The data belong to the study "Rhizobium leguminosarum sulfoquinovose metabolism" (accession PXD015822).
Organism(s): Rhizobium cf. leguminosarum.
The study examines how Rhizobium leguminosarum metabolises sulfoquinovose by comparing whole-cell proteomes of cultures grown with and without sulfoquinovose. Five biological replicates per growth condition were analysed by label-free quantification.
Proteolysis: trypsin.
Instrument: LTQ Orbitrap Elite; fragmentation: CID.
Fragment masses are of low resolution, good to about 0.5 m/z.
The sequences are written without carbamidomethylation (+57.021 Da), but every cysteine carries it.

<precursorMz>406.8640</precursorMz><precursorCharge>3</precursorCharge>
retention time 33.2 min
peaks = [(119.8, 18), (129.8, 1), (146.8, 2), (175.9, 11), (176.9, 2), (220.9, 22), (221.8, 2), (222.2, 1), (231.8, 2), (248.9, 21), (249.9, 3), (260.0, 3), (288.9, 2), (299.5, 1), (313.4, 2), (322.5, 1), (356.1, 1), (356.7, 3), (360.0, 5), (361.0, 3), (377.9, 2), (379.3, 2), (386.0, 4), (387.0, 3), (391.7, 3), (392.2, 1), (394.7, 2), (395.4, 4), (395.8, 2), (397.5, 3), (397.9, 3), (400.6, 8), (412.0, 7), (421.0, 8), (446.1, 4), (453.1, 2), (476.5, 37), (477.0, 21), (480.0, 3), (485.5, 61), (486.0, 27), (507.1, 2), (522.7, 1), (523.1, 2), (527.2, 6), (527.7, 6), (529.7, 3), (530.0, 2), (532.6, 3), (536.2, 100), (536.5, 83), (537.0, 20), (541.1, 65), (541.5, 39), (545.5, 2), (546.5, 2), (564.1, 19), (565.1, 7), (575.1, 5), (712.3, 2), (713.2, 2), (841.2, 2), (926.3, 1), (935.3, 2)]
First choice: FTEEHEWLK
Estimated probability: 99%
PTMs: none | Formula: C57H79N13O17 | Monoisotopic mass: 1217.5717 Da | Share of listed intensity explained: 40% | Cleavages seen: 7 of 8 | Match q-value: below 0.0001 | Measured neutral mass: 1217.570 Da | Order not fixed by the main ion series: L8-K9
Identified fragments:
immonium F: 119.8
a2: 220.9
b2: 248.9
y2: 260.0
y5 2+: 356.7
b3-H2O: 360.0
y6 2+: 421.0
y3: 446.1
y7-NH3 2+ or y7-H2O 2+: 477.0
b7 2+: 480.0
y7 2+: 485.5
y8 2+: 536.2
y4: 575.1
y6: 841.2